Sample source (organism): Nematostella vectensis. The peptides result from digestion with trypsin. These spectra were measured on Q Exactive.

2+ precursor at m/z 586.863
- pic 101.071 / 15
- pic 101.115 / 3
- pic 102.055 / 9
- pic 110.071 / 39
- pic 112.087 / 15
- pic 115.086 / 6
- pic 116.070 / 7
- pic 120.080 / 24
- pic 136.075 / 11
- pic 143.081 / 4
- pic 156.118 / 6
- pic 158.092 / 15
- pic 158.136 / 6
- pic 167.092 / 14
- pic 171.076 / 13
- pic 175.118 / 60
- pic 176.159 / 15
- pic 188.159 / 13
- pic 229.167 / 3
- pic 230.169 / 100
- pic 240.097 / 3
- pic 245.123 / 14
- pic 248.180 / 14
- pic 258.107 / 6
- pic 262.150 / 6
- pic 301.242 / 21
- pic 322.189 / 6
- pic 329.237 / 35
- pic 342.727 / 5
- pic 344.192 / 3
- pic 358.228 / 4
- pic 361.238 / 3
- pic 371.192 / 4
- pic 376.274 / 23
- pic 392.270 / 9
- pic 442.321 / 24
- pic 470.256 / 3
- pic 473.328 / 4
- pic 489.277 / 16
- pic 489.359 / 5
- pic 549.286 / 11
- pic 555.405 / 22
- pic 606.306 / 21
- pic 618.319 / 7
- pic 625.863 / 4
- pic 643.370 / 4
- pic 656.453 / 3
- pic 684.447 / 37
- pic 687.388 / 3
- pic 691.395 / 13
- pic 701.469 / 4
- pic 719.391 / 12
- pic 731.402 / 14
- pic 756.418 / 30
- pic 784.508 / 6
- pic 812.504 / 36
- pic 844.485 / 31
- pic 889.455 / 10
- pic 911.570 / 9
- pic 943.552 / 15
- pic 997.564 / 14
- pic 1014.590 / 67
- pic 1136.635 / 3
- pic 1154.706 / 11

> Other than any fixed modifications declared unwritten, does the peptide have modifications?
Yes. Reportable: a TMT 6/10/11-plex tag on the N-terminus.

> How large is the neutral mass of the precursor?
It is 1171.711 Da, since (m/z − 1.00728) × 2 gives that value.

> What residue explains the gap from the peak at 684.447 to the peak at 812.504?
The gap comes to 128.057. The residue that fits is glutamine (Q), residue mass 128.059.

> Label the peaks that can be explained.
230.169 = tag ion, 175.118 = y1, 684.447 = b4, 812.504 = b5, 329.237 = b1, 844.485 = y7, 442.321 = b2, 555.405 = b3, 301.242 = a1, 489.277 = y4, 101.071 = immonium Q, 112.087 = immonium R-NH3, 158.092 = y1-NH3, 245.123 = y2-NH3, 731.402 = y6, 102.055 = immonium E, 911.570 = b6, 618.319 = y5, 262.150 = y2, 784.508 = a5, 371.192 = internal LEQ, 656.453 = a4, 344.192 = y3-NH3, 470.256 = internal LEQV

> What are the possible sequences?
[TMT6plex]-VLLEQVSR [high]

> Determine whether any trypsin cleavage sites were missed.
Count: 0.

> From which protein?
Protein kinase domain-containing protein (NEMVEDRAFT_v1g216383, A7SRN4), residues 272 to 279.

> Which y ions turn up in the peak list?
y1, y2, y4, y5, y6 and y7.